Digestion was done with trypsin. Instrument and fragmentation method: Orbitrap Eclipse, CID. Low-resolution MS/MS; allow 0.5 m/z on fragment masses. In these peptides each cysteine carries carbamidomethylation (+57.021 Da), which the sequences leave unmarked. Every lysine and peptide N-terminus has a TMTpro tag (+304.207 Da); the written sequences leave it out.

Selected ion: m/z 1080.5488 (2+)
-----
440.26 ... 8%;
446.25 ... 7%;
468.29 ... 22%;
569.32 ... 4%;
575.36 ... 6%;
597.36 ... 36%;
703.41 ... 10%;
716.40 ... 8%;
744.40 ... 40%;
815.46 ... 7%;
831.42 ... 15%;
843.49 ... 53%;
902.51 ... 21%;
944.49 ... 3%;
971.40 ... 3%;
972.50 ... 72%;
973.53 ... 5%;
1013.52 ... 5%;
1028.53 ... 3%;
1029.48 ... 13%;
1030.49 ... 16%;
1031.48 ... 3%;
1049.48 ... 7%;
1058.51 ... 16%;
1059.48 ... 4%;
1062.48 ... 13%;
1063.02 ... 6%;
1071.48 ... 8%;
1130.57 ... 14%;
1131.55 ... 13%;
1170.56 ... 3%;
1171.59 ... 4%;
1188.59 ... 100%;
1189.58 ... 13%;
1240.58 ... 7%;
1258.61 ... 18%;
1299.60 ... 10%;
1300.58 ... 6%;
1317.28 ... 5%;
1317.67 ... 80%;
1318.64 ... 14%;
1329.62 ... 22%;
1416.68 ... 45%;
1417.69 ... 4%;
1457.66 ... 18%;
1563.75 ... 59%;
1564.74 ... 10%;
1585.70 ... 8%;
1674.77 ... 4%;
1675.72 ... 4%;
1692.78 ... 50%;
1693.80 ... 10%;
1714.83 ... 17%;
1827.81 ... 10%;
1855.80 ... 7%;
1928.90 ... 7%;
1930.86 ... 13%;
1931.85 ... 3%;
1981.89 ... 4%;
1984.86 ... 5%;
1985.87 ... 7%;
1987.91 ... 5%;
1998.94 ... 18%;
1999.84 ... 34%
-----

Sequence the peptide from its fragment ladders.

The 2+ precursor ion, m/z 1080.5488, has neutral mass 2159.083 Da.

y series, read from the C-terminus, beginning at water plus a proton (19.018):
y? 446.25: +427.23 = a gap, not read here
y? 575.36: +129.11 = E
y? 703.41: +128.05 = Q
y? 831.42: +128.01 = Q
y? 902.51: +71.09 = A
y? 1030.49: +127.98 = Q
y? 1131.55: +101.06 = T
y? 1188.59: +57.04 = G
y? 1317.67: +129.08 = E
y? 1416.68: +99.01 = V
y? 1563.75: +147.07 = F
y? 1692.78: +129.03 = E
MH+ minus the last y ion: 467.31 = Y with the terminal +304.21

The b ions, taken from the N-terminus, build up from a proton (1.007):
b1 468.29: +467.28 = Y with the terminal +304.21
b2 597.36: +129.07 = E
b3 744.40: +147.04 = F
b4 843.49: +99.09 = V
b5 972.50: +129.01 = E
b6 1029.48: +56.98 = G
b7 1130.57: +101.09 = T
b8 1258.61: +128.04 = Q
b9 1329.62: +71.01 = A
b10 1457.66: +128.04 = Q
b11 1585.70: +128.04 = Q
b12 1714.83: +129.13 = E
b13 1827.81: +112.98 = L/I
b14 1928.90: +101.09 = T
b15 1985.87: +56.97 = G
Last b ion to whole peptide (MH+, less water): 156.21 = R

The match is YEFVEGTQAQQELTGR (calculated mass 2159.082 Da). The ladders do not distinguish L from I.

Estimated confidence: secure, 99%
Identified fragments:
a1 440.26
y4 446.25
b1 468.29
a2 569.32
y5 575.36
b2 597.36
y6 703.41
a3 716.40
b3 744.40
a4 815.46
y7 831.42
b4 843.49
y8 902.51
a5 944.49
b5 972.50
b5 M+1 973.53
y9-NH3 1013.52
b6 1029.48
y9 1030.49
y9 M+1 1031.48
precursor-H2O^2+ 1071.48
b7 1130.57
y10 1131.55
y11-H2O 1170.56
y11-NH3 1171.59
y11 1188.59
y11 M+1 1189.58
b8-H2O 1240.58
b8 1258.61
y12-H2O 1299.60
y12 1317.67
y12 M+1 1318.64
b9 1329.62
y13 1416.68
y13 M+1 1417.69
b10 1457.66
y14 1563.75
y14 M+1 1564.74
b11 1585.70
y15-H2O 1674.77
y15 1692.78
y15 M+1 1693.80
b12 1714.83
b13 1827.81
b14 1928.90
b15 1985.87